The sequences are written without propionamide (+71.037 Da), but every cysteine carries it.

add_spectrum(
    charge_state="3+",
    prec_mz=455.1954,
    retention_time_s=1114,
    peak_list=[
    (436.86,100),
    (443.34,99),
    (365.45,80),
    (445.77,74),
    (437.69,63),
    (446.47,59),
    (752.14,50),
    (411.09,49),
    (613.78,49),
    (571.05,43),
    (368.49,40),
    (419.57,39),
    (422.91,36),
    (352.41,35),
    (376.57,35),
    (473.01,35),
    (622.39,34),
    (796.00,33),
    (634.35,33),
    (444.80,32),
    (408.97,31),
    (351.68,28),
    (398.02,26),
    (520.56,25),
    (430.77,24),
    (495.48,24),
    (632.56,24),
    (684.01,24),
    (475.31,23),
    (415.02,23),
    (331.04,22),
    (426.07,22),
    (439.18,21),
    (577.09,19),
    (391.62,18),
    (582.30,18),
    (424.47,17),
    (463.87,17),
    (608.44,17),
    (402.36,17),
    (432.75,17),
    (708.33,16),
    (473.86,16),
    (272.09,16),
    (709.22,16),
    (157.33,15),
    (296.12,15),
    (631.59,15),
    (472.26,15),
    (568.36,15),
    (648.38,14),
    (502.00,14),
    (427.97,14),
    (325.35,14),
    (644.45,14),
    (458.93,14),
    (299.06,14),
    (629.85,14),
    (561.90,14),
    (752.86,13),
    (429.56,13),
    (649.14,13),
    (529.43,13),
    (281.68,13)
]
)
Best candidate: CMHCINTM(+15.99)PR
Confidence: almost certain, 98%
Chemical formula: C53H90N18O16S4; Monoisotopic mass: 1362.5665 Da; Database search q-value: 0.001
Peak labels: 419.57 = y3 | 520.56 = y4 | 634.35 = y5 | 443.34 = b3 | 422.91 = b6(2+) | 157.33 = y1-18 | 402.36 = y3-17

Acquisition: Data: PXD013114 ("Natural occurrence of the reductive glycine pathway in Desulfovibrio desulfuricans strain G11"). Sample origin: Desulfovibrio falkowii. enzyme=trypsin. Instrument and fragmentation method: LTQ Orbitrap, CID. Fragment tolerance: 0.5 m/z.